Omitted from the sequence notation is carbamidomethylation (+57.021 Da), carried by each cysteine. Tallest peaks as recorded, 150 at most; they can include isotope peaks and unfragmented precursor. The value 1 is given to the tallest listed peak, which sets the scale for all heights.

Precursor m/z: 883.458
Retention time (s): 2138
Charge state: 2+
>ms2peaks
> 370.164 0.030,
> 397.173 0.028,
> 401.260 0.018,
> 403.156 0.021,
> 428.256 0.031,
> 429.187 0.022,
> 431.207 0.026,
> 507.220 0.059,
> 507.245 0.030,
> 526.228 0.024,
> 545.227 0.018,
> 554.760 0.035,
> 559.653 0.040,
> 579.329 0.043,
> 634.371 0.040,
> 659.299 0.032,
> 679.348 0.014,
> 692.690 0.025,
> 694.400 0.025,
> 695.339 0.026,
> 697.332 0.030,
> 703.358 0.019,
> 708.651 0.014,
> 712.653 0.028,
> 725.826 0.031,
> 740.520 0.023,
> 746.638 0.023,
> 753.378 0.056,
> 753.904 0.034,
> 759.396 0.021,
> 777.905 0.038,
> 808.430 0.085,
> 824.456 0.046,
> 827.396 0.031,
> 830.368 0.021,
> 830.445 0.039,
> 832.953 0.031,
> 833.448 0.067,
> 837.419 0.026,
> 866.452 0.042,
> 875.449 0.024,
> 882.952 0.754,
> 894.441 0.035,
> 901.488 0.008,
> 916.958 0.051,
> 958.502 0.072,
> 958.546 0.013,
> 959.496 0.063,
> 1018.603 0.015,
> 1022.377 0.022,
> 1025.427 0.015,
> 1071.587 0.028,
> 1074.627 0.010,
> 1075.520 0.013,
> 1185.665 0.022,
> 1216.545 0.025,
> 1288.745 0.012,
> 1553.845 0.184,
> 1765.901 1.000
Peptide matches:
1. PDPSQGLLGAAPSDVVSR, 0.85
Elemental formula: C75H124N22O27 | Matched intensity: 15% | Bonds covered: 7 of 17
Peaks accounted for:
397.173: b4
507.220: b5-18
695.339: b7
759.396: y7
808.430: b8
830.445: y8
901.488: y9
958.502: y10
1071.587: y11
1553.845: y16

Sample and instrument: The analysed material came from Caulobacter vibrioides NA1000. Conditions of this sample: strain: NA1000; medium: PYE. Enzyme used for proteolysis: trypsin. Measurements were performed with timsTOF Pro as the instrument.